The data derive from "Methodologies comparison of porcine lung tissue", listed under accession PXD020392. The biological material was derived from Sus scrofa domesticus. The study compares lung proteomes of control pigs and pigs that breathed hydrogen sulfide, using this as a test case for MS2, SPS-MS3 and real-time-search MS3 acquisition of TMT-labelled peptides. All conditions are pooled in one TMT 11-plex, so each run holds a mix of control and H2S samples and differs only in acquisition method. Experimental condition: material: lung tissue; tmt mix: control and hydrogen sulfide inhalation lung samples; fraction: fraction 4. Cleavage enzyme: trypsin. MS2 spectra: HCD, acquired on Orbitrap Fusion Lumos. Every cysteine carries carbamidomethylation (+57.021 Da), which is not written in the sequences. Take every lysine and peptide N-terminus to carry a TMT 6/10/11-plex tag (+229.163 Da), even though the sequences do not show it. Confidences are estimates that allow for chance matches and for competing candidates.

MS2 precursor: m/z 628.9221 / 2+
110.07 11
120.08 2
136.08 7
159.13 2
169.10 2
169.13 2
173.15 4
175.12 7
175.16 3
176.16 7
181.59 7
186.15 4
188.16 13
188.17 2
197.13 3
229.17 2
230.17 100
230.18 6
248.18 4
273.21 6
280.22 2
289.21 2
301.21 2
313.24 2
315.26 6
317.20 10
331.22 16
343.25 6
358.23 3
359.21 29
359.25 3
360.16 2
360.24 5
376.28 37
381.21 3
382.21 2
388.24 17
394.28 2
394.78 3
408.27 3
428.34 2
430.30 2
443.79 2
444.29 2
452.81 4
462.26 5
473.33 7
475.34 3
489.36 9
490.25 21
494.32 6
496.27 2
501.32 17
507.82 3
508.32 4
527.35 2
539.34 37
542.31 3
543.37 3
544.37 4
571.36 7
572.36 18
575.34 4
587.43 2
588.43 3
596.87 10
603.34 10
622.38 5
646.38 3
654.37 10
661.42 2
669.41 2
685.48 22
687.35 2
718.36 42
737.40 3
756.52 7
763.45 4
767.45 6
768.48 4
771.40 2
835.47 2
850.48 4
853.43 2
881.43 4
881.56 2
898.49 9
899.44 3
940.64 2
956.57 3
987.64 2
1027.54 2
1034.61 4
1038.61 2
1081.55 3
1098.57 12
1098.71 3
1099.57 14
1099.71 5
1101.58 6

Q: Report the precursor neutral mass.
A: A neutral mass of 1255.830 Da follows from (m/z − 1.00728) × 2.

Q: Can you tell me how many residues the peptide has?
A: 8 residues long.

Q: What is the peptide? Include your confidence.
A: SALAPVIK (99%)

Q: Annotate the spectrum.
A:
ion	m/z
y1	376.28
y2	489.36
y3	588.43
y4	685.48
y5	756.52
y7	940.64
b1	317.20
b2	388.24
b3	501.32
b4	572.36
b5	669.41
b6	768.48
b7	881.56
y1-NH3	359.25
a1	289.21
a2	360.24
a3	473.33
a4	544.37
cleaved tag	230.17

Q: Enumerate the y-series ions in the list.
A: y1, y2, y3, y4, y5 and y7.

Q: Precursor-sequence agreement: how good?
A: By calculation the m/z is 628.9208, which means an error of +2.1 ppm.

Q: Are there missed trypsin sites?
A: None present.